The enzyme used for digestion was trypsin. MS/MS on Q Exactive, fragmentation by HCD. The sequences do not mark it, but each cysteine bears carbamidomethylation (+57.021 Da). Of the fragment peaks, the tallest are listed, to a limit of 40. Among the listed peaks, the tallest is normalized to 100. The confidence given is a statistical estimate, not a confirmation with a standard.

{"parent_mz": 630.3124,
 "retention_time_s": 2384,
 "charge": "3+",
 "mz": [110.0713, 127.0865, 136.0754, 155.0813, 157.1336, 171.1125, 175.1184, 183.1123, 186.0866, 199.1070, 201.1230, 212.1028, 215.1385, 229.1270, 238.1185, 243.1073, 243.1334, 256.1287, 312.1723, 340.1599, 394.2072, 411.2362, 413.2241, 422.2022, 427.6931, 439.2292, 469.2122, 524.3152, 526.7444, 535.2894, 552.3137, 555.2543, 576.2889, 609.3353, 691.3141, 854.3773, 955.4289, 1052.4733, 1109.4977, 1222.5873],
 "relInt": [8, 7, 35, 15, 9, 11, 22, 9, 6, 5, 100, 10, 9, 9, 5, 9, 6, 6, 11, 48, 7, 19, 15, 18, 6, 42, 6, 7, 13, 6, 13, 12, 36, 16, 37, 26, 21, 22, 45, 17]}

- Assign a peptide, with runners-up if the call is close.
  DLPGGQVLGPTYDYTHR
Posterior probability: 99%

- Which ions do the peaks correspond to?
  imm(H) 110.0713; internal PG-CO 127.0865; imm(Y) 136.0754; internal PG 155.0813; internal LG 171.1125; y1 175.1184; internal GQ 186.0866; internal PT 199.1070; a2 201.1230; internal PGG 212.1028; internal GPT-H2O 238.1185; internal GGQ 243.1073; internal GPT 256.1287; y2 312.1723; internal PGGQ 340.1599; y3 413.2241; b5-H2O 422.2022; y6 2+ 427.6931; internal PGGQV 439.2292; y7-H2O 2+ 469.2122; y8 2+ 526.7444; internal PGGQVL 552.3137; y9 2+ 555.2543; y4 576.2889; y5 691.3141; y6 854.3773; y7 955.4289; y8 1052.4733; y9 1109.4977; y10 1222.5873

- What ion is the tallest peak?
  m/z 201.1230 corresponds to a2, i.e. the first 2 residues (DL), charge 1+, minus CO.